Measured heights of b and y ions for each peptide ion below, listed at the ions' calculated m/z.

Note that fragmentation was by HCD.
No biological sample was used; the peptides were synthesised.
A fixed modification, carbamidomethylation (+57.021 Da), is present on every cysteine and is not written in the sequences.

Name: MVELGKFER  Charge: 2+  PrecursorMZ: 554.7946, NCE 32
175.1190|28.9 <y1>
231.1162|62.1 <b2>
304.1616|4.5 <y2>
318.6768|4.2 <y5++>
360.1588|45.8 <b3>
375.2189|16.6 <y6++>
439.7402|34.4 <y7++>
451.2299|16.1 <y3>
473.2428|3.4 <b4>
489.2744|34.7 <y8++>
579.3250|12.7 <y4>
636.3464|89.6 <y5>
749.4304|57.9 <y6>
878.4730|100.0 <y7>
934.4703|3.8 <b8>
977.5414|16.4 <y8>

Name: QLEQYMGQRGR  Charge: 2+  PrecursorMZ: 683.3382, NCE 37
175.1190|58.8 <y1>
232.1404|47.5 <y2>
242.1499|66.3 <b2>
371.1925|48.3 <b3>
498.2456|100.0 <y8++>
562.7669|52.2 <y9++>
704.3621|58.0 <y6>
978.4349|43.4 <b8>

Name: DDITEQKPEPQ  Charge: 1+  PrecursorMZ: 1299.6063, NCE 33
147.0764|8.7 <y1>
231.0612|6.5 <b2>
244.1292|100.0 <y2>
344.1452|43.1 <b3>
373.1718|2.0 <y3>
445.1929|58.2 <b4>
470.2245|42.2 <y4>
574.2355|27.9 <b5>
598.3195|52.4 <y5>
702.2941|20.7 <b6>
726.3781|11.8 <y6>
830.3890|6.3 <b7>
855.4207|4.5 <y7>
927.4418|13.8 <b8>
956.4683|4.5 <y8>
1056.4844|22.1 <b9>
1069.5524|4.7 <y9>
1153.5371|1.9 <b10>
1184.5793|2.5 <y10>

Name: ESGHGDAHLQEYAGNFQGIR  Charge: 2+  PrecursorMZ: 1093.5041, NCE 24
175.1190|53.4 <y1>
583.2107|78.3 <b6>
654.2478|50.3 <b7>
791.3067|33.4 <b8>
791.4158|36.6 <y7>
888.4266|87.5 <y16++>
904.3907|60.9 <b9>
956.9561|58.1 <y17++>
985.4668|100.0 <y18++>
1025.5164|28.5 <y9>
1028.9828|78.6 <y19++>
1154.5588|39.5 <y10>
1282.6174|47.5 <y11>
1395.7015|23.3 <y12>
1532.7605|39.1 <y13>
1603.7976|54.0 <y14>
1775.8459|22.4 <y16>
1841.7838|24.3 <b17>

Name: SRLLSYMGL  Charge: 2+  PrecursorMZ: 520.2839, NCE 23
132.1019|31.0 <y1>
189.1234|72.4 <y2>
320.1638|17.7 <y3>
470.3085|8.9 <b4>
483.2272|6.0 <y4>
720.4039|47.8 <b6>
796.4274|6.6 <y7>
851.4444|100.0 <b7>
908.4658|47.2 <b8>

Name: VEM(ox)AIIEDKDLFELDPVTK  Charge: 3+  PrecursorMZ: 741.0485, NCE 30
147.1128|21.1 <y1>
229.1183|18.3 <b2>
248.1605|34.5 <y2>
280.1579|6.7 <y5++>
376.1537|13.5 <b3>
444.2816|100.0 <y4>
447.1908|14.5 <b4>
559.3086|15.1 <y5>
560.2748|5.8 <b5>
580.7788|7.0 <b10++>
652.8585|5.9 <y11++>
672.3926|28.0 <y6>
710.3719|18.9 <y12++>
774.8932|18.2 <y13++>
801.4352|38.4 <y7>
831.4352|55.0 <y14++>
831.9184|53.7 <b14++>
887.9773|20.0 <y15++>
923.4958|18.4 <y16++>
948.5037|33.5 <y8>
997.0135|11.7 <y17++>
1061.5878|8.5 <y9>
1160.5504|5.4 <b10>
1176.6146|14.4 <y10>
1273.6344|7.3 <b11>

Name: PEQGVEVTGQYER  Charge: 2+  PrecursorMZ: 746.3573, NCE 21
175.1190|16.2 <y1>
227.1026|54.4 <b2>
304.1616|8.7 <y2>
355.1612|74.0 <b3>
412.1827|18.8 <b4>
467.2249|12.7 <y3>
511.2511|66.6 <b5>
595.2834|8.5 <y4>
633.3097|84.0 <y11++>
640.2937|40.7 <b6>
652.3049|48.1 <y5>
697.8309|15.0 <y12++>
739.3621|47.6 <b7>
753.3526|81.4 <y6>
840.4098|18.7 <b8>
852.4210|44.6 <y7>
981.4636|100.0 <y8>
1025.4899|7.4 <b10>
1080.5320|15.3 <y9>
1137.5535|51.8 <y10>
1188.5531|5.4 <b11>
1265.6121|37.1 <y11>
1317.5957|6.0 <b12>

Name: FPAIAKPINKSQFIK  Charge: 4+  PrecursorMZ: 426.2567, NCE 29
147.1128|21.3 <y1>
245.1284|11.4 <b2>
260.1969|6.7 <y2>
311.6816|1.7 <y5++>
316.1656|8.1 <b3>
358.8817|37.4 <y9+++>
363.2209|1.0 <b7++>
375.7291|2.2 <y6++>
407.2653|6.0 <y3>
425.2591|3.8 <y11+++>
429.2496|5.6 <b4>
432.5872|1.4 <b12+++>
432.7505|11.3 <y7++>
462.9538|15.9 <y12+++>
486.6328|36.2 <y13+++>
489.2926|12.1 <y8++>
500.2867|4.1 <b5>
518.9837|100.0 <y14+++>
535.3239|4.9 <y4>
537.8190|83.6 <y9++>
601.8664|17.9 <y10++>
622.3559|20.2 <y5>
628.3817|3.0 <b6>
637.3850|45.8 <y11++>
648.3771|4.7 <b12++>
693.9270|34.5 <y12++>
729.4456|34.3 <y13++>
750.4509|8.1 <y6>
864.4938|18.9 <y7>
977.5778|4.1 <y8>
1074.6306|24.4 <y9>

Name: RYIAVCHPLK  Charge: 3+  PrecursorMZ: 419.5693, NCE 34
147.1128|85.0 <y1>
260.1969|14.9 <y2>
320.1717|32.4 <b2>
357.2496|61.8 <y3>
433.2558|55.7 <b3>
450.7291|20.9 <b7++>
504.2929|100.0 <b4>
603.3613|33.7 <b5>
654.3392|29.6 <y5>
753.4076|13.2 <y6>
763.3920|36.5 <b6>

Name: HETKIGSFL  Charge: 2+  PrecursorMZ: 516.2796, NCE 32
132.1019|28.6 <y1>
267.1088|100.0 <b2>
279.1703|40.8 <y2>
450.7323|23.0 <b8++>
496.2514|15.0 <b4>
536.3079|11.7 <y5>
609.3355|17.6 <b5>
664.4028|15.4 <y6>
666.3569|15.9 <b6>
753.3890|12.6 <b7>
765.4505|70.9 <y7>
894.4931|50.5 <y8>
900.4574|11.9 <b8>

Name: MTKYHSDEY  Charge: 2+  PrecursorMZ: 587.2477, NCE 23
182.0812|23.1 <y1>
233.0954|8.1 <b2>
311.1237|8.3 <y2>
432.1895|8.3 <b7++>
471.2036|14.4 <y7++>
496.7108|100.0 <b8++>
513.1827|6.3 <y4>
521.7274|15.0 <y8++>
524.2537|4.0 <b4>
650.2416|9.0 <y5>
661.3126|22.1 <b5>
748.3447|9.6 <b6>
813.3050|14.1 <y6>
863.3716|13.4 <b7>
941.4000|25.2 <y7>
992.4142|15.0 <b8>
1042.4476|26.9 <y8>

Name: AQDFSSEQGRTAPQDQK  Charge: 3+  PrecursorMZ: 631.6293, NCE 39
147.1128|51.4 <y1>
200.1030|100.0 <b2>
275.1714|59.1 <y2>
315.1299|48.5 <b3>
390.1983|38.0 <y3>
615.3097|73.9 <y5>
672.8287|21.5 <y12++>
686.3468|10.6 <y6>
716.3448|40.9 <y13++>
787.3945|10.1 <y7>
789.8790|32.3 <y14++>
847.3925|36.5 <y15++>
1000.5170|18.6 <y9>
1344.6503|10.8 <y12>

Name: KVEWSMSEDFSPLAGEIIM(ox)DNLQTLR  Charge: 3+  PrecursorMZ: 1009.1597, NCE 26
175.1190|47.9 <y1>
228.1707|7.6 <b2>
288.2030|21.8 <y2>
357.2133|8.7 <b3>
389.2507|44.7 <y3>
517.3093|39.3 <y4>
543.2925|10.8 <b4>
560.2950|32.2 <y9++>
630.3933|10.2 <y5>
663.7872|9.9 <b11++>
681.3583|9.5 <y11++>
712.3135|17.1 <b12++>
744.4363|27.6 <y6>
745.3876|11.8 <y13++>
768.8556|12.3 <b13++>
804.3741|27.0 <b14++>
832.8849|17.0 <b15++>
848.3971|10.8 <b7>
850.4560|51.2 <y15++>
859.4632|57.2 <y7>
897.4062|38.1 <b16++>
953.9482|13.4 <b17++>
1006.4986|96.1 <y8>
1092.4667|14.6 <b9>
1119.5826|100.0 <y9>
1232.6667|42.1 <y10>
1326.5671|66.3 <b11>
1361.7094|20.3 <y11>
1418.7308|45.1 <y12>
1489.7679|19.6 <y13>